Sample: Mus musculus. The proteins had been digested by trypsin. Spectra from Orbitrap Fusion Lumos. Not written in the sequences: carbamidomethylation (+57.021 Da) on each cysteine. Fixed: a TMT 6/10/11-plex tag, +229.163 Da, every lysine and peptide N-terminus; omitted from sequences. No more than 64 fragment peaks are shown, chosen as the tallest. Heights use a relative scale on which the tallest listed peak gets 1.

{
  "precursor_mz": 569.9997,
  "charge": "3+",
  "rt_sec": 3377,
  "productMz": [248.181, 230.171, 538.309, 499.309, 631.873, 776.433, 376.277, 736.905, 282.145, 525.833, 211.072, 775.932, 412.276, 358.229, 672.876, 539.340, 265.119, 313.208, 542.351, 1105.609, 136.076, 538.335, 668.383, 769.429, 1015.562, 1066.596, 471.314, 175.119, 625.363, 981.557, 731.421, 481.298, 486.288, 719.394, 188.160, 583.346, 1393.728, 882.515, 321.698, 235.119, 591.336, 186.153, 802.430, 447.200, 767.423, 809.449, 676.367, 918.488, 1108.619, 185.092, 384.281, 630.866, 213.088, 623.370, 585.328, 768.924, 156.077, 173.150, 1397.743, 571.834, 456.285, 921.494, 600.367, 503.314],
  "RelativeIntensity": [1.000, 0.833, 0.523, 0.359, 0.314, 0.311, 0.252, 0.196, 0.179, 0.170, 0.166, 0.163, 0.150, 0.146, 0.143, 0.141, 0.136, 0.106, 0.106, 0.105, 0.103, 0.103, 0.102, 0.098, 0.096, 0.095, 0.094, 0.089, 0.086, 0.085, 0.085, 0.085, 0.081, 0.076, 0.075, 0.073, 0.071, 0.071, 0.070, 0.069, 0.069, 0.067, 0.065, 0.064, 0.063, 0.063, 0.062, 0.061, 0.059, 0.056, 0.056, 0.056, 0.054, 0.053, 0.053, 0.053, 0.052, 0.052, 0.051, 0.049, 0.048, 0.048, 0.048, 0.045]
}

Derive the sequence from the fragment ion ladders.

For precursor m/z 569.9997 and charge 3+: neutral mass 1706.977 Da.

y ladder (C-terminus first), start = water + proton (19.018):
y1 376.277: +357.259 = K(+229.16)
y2 539.340: +163.063 = Y
y3 668.383: +129.043 = E
y4 769.429: +101.046 = T
y5 882.515: +113.086 = L/I
y7 1066.596: +184.081 = a gap (could be P + S, in either order)
From: last y ion; to: whole peptide (MH+); difference: 641.39 = a gap that this step does not resolve

b ions, from the N-terminus, starting at a proton (1.007):
b1 358.229: +357.222 = Q with the terminal +229.16
b2 486.288: +128.059 = Q

The complement of y 1066.596 lies 156.11 from b 486.288: R

Putting the steps together: QQR<184.081>LTEYK. This is not a full sequence. L is written for L/I.

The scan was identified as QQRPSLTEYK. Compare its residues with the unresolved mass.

184.081: PS, 184.085 by calculation
Its calculated mass is 1706.972 Da, and the precursor gives 1706.977.

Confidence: confident, 99%
What each peak is: 136.08 (imm Y), 230.17 (whole tag), 321.70 (b3++), 358.23 (b1+), 376.28 (y1+), 486.29 (b2+), 539.34 (y2+), 585.33 (b8++), 625.36 (b3-NH3+), 668.38 (y3+), 769.43 (y4+), 809.45 (b5-NH3+), 882.52 (y5+), 1066.60 (y7+)